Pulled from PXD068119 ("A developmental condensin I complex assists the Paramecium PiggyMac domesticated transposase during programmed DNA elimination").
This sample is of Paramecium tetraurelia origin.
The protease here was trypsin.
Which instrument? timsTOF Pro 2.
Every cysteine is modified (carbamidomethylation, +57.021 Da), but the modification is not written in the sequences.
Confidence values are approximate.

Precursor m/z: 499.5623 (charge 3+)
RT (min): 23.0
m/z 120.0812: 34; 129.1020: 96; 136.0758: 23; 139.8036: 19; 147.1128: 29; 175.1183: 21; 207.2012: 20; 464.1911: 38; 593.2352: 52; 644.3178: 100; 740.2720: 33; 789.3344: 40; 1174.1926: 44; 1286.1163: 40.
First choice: KGDTLELM(+15.99)ECER, 90%
Formula: C59H101N17O24S2 | Precursor error: +0.3 ppm | Matched intensity: 41% | Bonds covered: 5 of 11 | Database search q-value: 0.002 | Order not shown by the fragments: K1-E6, C10-E11
Peak identities: y(1)+ = 175.1183; y(3)+ = 464.1911; y(4)+ = 593.2352; b(6)+ = 644.3178; y(5)+ = 740.2720